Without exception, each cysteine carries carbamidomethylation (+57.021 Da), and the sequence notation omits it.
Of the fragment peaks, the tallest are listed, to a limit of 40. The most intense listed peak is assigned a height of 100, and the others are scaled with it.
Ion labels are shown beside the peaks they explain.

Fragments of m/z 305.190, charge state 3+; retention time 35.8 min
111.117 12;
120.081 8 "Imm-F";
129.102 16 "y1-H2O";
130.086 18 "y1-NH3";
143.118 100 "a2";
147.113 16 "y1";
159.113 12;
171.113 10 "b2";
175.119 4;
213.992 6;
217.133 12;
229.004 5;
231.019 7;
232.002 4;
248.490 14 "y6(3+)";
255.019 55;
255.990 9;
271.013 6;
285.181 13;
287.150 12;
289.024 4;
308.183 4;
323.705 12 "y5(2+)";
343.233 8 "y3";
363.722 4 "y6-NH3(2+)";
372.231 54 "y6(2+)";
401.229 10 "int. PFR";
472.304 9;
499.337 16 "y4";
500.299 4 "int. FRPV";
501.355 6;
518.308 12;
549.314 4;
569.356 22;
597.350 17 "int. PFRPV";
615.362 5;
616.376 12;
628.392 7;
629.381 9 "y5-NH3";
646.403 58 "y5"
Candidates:
* GIPFRPVK	0.90
PTMs: none | Calculated monoisotopic mass: 912.5545 Da | Explained intensity: 61% | Backbone bonds with an ion: 5 of 7 | Neutral mass: 912.548 Da | Order not fixed by the main ion series: G1-I2, P6-V7

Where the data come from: The sample was prepared from Homo sapiens. Cleaved with trypsin. Fragmentation = HCD.